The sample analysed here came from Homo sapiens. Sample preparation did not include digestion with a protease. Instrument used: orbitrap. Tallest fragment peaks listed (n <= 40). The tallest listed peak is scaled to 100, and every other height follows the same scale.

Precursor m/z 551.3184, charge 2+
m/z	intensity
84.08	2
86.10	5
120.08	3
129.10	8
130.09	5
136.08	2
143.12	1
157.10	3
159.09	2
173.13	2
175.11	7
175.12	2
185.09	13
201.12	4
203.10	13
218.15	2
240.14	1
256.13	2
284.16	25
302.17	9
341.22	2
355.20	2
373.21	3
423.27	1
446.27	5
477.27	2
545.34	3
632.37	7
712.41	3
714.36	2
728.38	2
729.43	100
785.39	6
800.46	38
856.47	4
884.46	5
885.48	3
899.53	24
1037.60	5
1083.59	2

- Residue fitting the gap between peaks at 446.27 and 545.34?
  Between the peaks lies a gap of 99.07, matching valine (V), for which the residue mass is 99.07.

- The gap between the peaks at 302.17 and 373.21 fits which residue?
  The gap is 71.04, which matches alanine (A), residue mass 71.04.

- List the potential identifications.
  TTVAPSVGITR [confident]

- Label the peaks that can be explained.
  86.10	immonium L/I
129.10	int VG-CO
157.10	int VG
173.13	int TV-CO
175.11	a2+
175.12	y1+
185.09	b2-H2O+
201.12	int TV
203.10	b2+
256.13	int APS
284.16	b3-H2O+
302.17	b3+
355.20	b4-H2O+
373.21	b4+
446.27	y4+
545.34	y5+
632.37	y6+
712.41	y7-NH3+
729.43	y7+
800.46	y8+
899.53	y9+

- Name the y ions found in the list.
  y1, y4, y5, y6, y7, y8 and y9.

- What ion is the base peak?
  Identity of m/z 729.43: y7+ - the last 7 residues (PSVGITR), charge 1+.

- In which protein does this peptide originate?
  Receptor-type tyrosine-protein phosphatase alpha (PTPRA, P18433), residues 23 to 33.

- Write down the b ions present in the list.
  b2, b3 and b4.